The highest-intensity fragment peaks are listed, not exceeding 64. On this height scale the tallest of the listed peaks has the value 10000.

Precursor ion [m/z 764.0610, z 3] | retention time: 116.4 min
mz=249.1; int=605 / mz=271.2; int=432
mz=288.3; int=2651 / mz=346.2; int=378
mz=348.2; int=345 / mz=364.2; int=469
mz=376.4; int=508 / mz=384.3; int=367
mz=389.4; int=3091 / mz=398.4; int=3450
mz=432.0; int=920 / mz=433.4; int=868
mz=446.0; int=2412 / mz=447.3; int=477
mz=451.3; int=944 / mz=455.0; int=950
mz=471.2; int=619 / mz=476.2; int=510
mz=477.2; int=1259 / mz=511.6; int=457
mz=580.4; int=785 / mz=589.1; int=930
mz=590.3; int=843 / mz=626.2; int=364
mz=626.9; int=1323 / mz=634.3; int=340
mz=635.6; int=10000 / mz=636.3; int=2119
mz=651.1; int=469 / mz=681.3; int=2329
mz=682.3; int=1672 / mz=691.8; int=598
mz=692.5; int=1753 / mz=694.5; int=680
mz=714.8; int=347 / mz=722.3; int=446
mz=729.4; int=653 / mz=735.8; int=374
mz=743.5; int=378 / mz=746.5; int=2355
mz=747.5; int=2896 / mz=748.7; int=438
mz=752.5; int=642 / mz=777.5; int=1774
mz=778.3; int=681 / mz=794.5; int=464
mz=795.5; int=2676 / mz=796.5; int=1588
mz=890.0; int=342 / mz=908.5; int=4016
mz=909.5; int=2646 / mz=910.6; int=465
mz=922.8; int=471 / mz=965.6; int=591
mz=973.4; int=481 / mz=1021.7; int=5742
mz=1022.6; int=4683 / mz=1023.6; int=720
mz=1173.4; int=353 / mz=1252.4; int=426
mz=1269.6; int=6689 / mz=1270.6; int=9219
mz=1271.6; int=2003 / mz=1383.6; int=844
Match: (tmtpro)-QFNTLIPW(diox)C(cam)LPHTGNR
Posterior probability: 85%
Runners-up: another sequence or form, 15%
Mods: a TMTpro tag on the N-terminus, dioxidation on W8 and carbamidomethylation on C9; Mass error: -1.6 ppm; Bond coverage: 10 of 15; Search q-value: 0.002; From protein: DNA (cytosine-5)-methyltransferase 1 (DNMT1, P26358); Protein positions: 1491-1506; Precursor neutral mass: 2289.161 Da
Annotated peaks: 271.2 = y2-H2O; 346.2 = y3; 433.4 = b1; 447.3 = y4; 455.0 = b5^2; 580.4 = b2; 635.6 = y10^2; 681.3 = y6; 691.8 = y11^2; 694.5 = b3; 777.5 = b4-H2O or y7-NH3; 794.5 = y7; 795.5 = b4; 796.5 = b4 iso1; 908.5 = b5; 909.5 = b5 iso1; 922.8 = b12^2; 1021.7 = b6; 1022.6 = b6 iso1; 1269.6 = y10

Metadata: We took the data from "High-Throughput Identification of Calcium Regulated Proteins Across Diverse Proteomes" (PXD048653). organism=Homo sapiens. The sample: strain: HEK293T; material: cell lysate, soluble fraction after heating; treatment: thermal gradient 42-62 °C (PISA); fraction: 3. Proteins were proteolysed with trypsin. Instrument: Orbitrap Eclipse (fragmentation by CID). Fragment m/z values are accurate only to about 0.5.